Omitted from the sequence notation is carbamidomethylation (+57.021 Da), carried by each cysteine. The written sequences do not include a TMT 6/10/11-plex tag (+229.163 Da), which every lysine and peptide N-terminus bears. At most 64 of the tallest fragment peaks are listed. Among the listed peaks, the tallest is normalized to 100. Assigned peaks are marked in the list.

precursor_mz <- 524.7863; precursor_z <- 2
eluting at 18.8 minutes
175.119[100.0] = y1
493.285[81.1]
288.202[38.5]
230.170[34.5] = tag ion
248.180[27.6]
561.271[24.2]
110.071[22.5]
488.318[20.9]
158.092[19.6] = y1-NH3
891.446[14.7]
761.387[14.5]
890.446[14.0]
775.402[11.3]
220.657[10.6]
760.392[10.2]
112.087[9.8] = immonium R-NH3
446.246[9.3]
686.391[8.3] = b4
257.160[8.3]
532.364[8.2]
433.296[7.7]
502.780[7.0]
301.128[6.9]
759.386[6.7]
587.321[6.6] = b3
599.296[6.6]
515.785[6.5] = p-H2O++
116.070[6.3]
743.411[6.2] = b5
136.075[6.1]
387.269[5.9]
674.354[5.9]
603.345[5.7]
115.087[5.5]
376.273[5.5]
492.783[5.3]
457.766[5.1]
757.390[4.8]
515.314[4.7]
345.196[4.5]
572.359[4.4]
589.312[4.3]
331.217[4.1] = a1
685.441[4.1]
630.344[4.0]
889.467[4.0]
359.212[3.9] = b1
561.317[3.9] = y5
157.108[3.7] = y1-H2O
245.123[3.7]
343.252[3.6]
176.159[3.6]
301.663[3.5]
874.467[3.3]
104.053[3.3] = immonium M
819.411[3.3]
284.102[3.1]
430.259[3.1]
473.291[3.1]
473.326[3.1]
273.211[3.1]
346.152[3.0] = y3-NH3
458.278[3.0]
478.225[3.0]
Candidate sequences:
* EEVVGMR: 99%
Modified residues: only the fixed ones | Precursor mass error: -0.5 ppm | Backbone bonds with an ion: 6 of 6 | Observed mass: 1047.558 Da | Residues the ladder does not order: none
Likely interfering peptide: TDDLTVR, 2+, precursor 524.80. Ions: b2 446.246, y4 488.318, b3 561.271, y5 603.345, b4 674.354, b5 775.402, b6 874.467

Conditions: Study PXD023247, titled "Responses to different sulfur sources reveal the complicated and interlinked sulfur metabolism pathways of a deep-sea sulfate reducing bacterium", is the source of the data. The sample comes from Oceanidesulfovibrio marinus. Recorded for this sample: run type: fraction series; strain: CS1; material: cells. The digestion used trypsin. Tandem mass spectra were obtained on Q Exactive Plus by means of HCD fragmentation.